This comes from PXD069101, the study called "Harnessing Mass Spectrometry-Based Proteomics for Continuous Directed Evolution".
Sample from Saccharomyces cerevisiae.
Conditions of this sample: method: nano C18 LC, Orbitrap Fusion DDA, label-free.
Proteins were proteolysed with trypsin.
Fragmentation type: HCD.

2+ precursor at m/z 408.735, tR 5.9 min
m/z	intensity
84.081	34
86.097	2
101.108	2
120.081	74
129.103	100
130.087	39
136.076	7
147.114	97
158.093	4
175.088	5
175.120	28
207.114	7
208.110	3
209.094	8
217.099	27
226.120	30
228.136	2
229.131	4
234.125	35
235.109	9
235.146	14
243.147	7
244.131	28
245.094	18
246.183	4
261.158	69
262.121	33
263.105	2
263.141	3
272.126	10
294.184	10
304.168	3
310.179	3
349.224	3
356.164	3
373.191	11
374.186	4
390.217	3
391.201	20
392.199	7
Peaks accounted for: 147.114 is y1 +K | 261.158 is y2 +N | 244.131 is b2 +KD | 129.103 is y1-H2O | 130.087 is y1-NH3 | 243.147 is y2-H2O | 226.120 is b2-H2O | 101.108 is a1 | 84.081 is immonium K-NH3
Leading candidate: KDNVVNK (50%) or KGVEAAGGK (5%) or something unlisted (45%)
More than one sequence is compatible with the scan.
Measured neutral mass: 815.455 Da